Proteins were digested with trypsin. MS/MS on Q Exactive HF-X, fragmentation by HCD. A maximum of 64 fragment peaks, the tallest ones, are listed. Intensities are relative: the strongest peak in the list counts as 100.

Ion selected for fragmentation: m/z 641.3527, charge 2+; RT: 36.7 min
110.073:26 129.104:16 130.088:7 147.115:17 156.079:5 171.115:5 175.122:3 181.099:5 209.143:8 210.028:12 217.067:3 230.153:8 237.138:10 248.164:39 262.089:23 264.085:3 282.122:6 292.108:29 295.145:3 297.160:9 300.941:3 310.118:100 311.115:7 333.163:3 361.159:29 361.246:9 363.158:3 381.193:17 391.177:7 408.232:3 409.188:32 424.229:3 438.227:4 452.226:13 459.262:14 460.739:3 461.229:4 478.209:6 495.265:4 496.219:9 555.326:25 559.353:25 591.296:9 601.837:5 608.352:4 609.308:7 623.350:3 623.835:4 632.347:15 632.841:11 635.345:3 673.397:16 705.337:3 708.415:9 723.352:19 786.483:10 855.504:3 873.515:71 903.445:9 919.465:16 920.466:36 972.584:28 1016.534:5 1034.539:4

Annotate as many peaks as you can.
mz,ion
147.115,y1
248.164,y2
361.246,y3
559.353,y5
673.397,y6
786.483,y7
873.515,y8
972.584,y9
555.326,y10²⁺
310.118,b3
409.188,b4
496.219,b5
609.308,b6
723.352,b7
461.229,b9²⁺
1034.539,b10
129.104,y1-H2O
130.088,y1-NH3
230.153,y2-H2O
855.504,y8-H2O
292.108,b3-H2O
391.177,b4-H2O
478.209,b5-H2O
591.296,b6-H2O
705.337,b7-H2O
903.445,b9-H2O
452.226,b9-H2O²⁺
1016.534,b10-H2O
282.122,a3
381.193,a4
632.347,precursor-H2O²⁺
632.841,precursor-NH3²⁺
209.143,internal-HV-CO
237.138,internal-HV
110.073,imm(H)

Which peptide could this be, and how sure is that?
GDHVSINPTITK
Conf.: 99%

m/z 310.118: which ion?
Peak at m/z 310.118, assigned b3: the first 3 residues (GDH), charge 1+.

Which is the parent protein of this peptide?
2,3-butanediol dehydrogenase (KII88_05910, A0AB35G017, Leuconostoc gelidum), residues 89 to 100; number of other genes with the same peptide: 1.

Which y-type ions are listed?
y1, y2, y3, y5, y6, y7, y8, y9 and y10.

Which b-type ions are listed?
b3, b4, b5, b6, b7, b9 and b10.